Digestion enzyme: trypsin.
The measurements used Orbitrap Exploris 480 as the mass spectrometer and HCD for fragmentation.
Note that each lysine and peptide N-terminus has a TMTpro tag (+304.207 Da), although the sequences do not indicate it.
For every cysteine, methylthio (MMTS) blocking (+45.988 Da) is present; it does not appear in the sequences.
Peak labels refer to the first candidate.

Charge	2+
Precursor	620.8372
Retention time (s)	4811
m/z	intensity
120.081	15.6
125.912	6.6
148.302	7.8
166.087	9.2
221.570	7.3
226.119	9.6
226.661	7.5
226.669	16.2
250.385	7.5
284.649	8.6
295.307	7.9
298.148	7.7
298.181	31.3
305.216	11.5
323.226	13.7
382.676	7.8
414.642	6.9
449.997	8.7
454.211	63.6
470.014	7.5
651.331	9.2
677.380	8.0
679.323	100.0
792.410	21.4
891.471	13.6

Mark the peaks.
166.09 -> y1 +F, 454.21 -> b1 +C, 679.32 -> b3 +PQ, 792.41 -> b4 +I, 891.47 -> b5 +V, 651.33 -> a3, 226.12 -> internal PQ, 120.08 -> imm(F), 305.22 -> whole tag

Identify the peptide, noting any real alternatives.
CPQIVIAF
Confidence: 98%